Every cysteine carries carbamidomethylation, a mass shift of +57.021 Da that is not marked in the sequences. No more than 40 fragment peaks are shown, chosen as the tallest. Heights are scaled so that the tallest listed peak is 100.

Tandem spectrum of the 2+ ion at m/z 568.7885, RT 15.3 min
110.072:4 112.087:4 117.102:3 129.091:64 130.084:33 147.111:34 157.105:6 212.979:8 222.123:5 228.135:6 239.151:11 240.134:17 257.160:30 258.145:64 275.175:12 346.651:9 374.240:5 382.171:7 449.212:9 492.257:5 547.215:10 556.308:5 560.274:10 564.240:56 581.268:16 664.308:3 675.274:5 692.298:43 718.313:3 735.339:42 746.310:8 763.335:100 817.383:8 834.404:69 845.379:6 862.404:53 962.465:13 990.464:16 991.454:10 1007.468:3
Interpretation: RYEDQAVQK
Assignment confidence: almost certain, 99%
Explained intensity: 80%
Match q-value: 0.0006
Protein: Chaperone protein DnaK (dnaK, S7WIJ8)
Location: 75-83
Precursor neutral mass: 1135.562 Da
Residues whose order the peaks leave open: R1-E3
Peak labels: 147.111 -> y1, 275.175 -> y2, 374.240 -> y3, 449.212 -> b3, 564.240 -> b4, 692.298 -> b5, 346.651 -> b5 2+, 763.335 -> b6, 382.171 -> b6 2+, 862.404 -> b7, 990.464 -> b8, 130.084 -> y1-NH3, 257.160 -> y2-H2O, 258.145 -> y2-NH3, 556.308 -> y5-NH3, 962.465 -> y8-H2O, 547.215 -> b4-NH3, 675.274 -> b5-NH3, 746.310 -> b6-NH3, 845.379 -> b7-NH3, 664.308 -> a5, 735.339 -> a6, 834.404 -> a7, 560.274 -> prec-NH3 2+, 228.135 -> internal-VQ, 112.087 -> imm(R-NH3)

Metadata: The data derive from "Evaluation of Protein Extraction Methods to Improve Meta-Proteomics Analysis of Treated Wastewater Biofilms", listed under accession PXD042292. Peptides were produced with trypsin as the protease. Instrument used: Q Exactive HF.